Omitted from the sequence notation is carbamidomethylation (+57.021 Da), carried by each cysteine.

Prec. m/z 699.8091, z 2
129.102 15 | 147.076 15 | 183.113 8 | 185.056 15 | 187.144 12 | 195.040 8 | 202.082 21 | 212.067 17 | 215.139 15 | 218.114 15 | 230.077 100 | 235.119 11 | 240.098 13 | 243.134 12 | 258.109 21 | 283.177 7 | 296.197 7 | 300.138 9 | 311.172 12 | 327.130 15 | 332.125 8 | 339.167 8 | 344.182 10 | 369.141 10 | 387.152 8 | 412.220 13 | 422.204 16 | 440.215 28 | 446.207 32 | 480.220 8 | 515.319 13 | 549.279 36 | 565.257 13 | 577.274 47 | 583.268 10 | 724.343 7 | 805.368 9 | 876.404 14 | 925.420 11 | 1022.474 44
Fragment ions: y1 = 147.076; y2 = 218.114; y4 = 446.207; y5 = 583.268; y8 = 925.420; y9 = 1022.474; b2 = 230.077; y3-NH3 = 332.125; b2-H2O = 212.067; a2 = 202.082; int PMA = 300.138; int PDN = 327.130; int PDNL = 440.215; int DNLH = 480.220; int PDNLH = 577.274
Top hit: DNFPDNLHPMAQ, confident
Molecular formula: C60H87N17O20S; Theoretical neutral mass: 1397.6034 Da; Precursor mass error: +0.2 ppm; Explained intensity: 55%; Bond coverage: 7 of 11; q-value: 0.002; Taxon: Caenorhabditis elegans; Observed mass: 1397.604 Da; Specificity: one end was not made by the enzyme; Residues the ladder does not order: D1-N2, D5-L7, P9-M10

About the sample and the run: Species sampled: Caenorhabditis elegans. Experimental condition: strain: syp-4::ha(ie29); gfp::cosa-1(meIs8); genotype: HA-tagged SYP-4, GFP-tagged COSA-1; material: meiotic nuclei from germline; time: young adult (48 hours after L1); medium: peptone-enriched nematode growth medium with E. coli OP50; treatment: bait: anti-HA antibody (SYP-4::HA); extract: anti-HA immunoprecipitation, in-gel digestion. Proteins were subjected to digestion with chymotrypsin.